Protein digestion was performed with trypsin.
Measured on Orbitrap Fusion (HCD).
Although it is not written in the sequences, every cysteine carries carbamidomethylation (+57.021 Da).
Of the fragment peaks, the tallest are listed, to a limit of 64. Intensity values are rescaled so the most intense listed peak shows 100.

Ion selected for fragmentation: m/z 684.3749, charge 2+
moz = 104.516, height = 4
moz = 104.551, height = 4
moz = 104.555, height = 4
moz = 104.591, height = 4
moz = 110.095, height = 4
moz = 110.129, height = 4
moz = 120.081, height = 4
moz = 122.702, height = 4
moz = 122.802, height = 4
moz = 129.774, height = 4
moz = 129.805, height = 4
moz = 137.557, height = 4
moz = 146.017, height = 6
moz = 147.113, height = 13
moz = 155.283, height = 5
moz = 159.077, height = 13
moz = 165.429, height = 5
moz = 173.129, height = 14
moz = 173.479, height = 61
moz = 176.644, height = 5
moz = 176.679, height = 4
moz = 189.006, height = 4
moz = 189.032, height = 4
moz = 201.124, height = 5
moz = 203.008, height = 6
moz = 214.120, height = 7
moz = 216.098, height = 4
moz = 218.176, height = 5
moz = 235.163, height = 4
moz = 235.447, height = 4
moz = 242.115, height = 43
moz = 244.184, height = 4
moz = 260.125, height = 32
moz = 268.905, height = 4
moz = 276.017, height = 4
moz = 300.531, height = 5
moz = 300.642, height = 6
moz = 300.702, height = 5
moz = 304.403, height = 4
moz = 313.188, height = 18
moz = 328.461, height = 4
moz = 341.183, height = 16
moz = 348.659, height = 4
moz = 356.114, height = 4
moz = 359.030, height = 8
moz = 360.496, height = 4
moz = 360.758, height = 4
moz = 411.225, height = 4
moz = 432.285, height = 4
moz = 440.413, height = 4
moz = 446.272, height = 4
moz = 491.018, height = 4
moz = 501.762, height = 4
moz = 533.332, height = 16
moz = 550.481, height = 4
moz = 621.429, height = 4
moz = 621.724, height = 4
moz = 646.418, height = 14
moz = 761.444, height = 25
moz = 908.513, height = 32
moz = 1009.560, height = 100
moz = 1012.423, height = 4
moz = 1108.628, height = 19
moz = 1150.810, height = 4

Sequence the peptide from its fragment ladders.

The neutral mass calculated from the precursor m/z 684.3749 and charge 2+ is 1366.735 Da.

y ladder, read from the C-terminal end, beginning with water plus a proton (19.018):
y1 147.113: +128.095 = K
y ion 432.285: +285.172 = an unassigned stretch
y ion 533.332: +101.047 = T
y ion 646.418: +113.086 = L/I
y ion 761.444: +115.026 = D
y ion 908.513: +147.069 = F
y ion 1009.560: +101.047 = T
y ion 1108.628: +99.068 = V
Whole peptide (MH+) minus the last y ion: 259.11 = perhaps C(+57.02) + V, or M + Q (order unknown)

Reading from the N-terminal end, the b series starts at a proton (1.007):
b2 159.077: +158.070 = perhaps A + S, or G + T (order unknown)
b3 260.125: +101.048 = T

Putting the steps together: [158.070]TVTFDLT[285.172]K. This is not a full sequence. L is written for L/I.

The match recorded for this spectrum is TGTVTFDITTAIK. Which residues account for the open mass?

- TG: calculated 158.069, observed 158.070
- TAI: calculated 285.169, observed 285.172
Whole peptide: calculated 1366.734 Da, measured 1366.735.

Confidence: 0.99
Assignments:
* 147.113 = y1+
* 432.285 = y4+
* 533.332 = y5+
* 646.418 = y6+
* 761.444 = y7+
* 908.513 = y8+
* 1009.560 = y9+
* 1108.628 = y10+
* 159.077 = b2+
* 260.125 = b3+
* 242.115 = b3-H2O+
* 341.183 = b4-H2O+
* 173.129 = int(TV-CO)
* 201.124 = int(TV)
* 120.081 = imm F